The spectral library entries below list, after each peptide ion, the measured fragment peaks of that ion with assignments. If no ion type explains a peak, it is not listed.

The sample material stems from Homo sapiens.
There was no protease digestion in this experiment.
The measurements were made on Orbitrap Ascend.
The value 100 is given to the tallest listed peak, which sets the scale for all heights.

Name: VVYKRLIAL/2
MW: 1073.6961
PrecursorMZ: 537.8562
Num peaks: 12
132.102 3 y1
136.076 11 immonium Y
171.149 14 a2
199.144 4 b2
203.139 2 y2
436.790 3 b7^2
438.788 13 y7^2
488.322 5 y8^2
713.501 6 y6
876.569 35 y7
943.611 2 b8
1074.705 100 p
Conf.: 0.95

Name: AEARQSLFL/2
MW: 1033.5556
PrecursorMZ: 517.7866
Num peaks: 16
120.081 65 immonium F
132.102 10 y1
173.092 10 a2
173.129 4 int(SL-28)
201.088 6 b2
201.124 7 int(SL)
279.171 31 y2
428.226 3 b4
643.316 9 b6
728.406 34 a7
738.391 4 b7-18
756.401 100 b7
763.450 3 y6
834.482 6 y7
875.473 14 a8
903.471 54 b8
Conf.: 0.99

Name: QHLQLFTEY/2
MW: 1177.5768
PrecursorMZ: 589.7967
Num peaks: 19
120.081 11 immonium F
136.076 100 immonium Y
182.081 26 y1
203.103 8 int(TE-28)
213.087 3 int(TE-18)
231.099 10 int(TE)
249.099 4 b2-17
293.113 20 y2-18
361.197 3 b3-18
379.209 5 b3
490.241 7 b4-17
507.268 5 b4
602.340 5 b5-18
603.329 7 b5-17
620.353 9 b5
767.421 12 b6
850.463 5 b7-18
868.472 4 b7
997.509 5 b8
Conf.: 0.99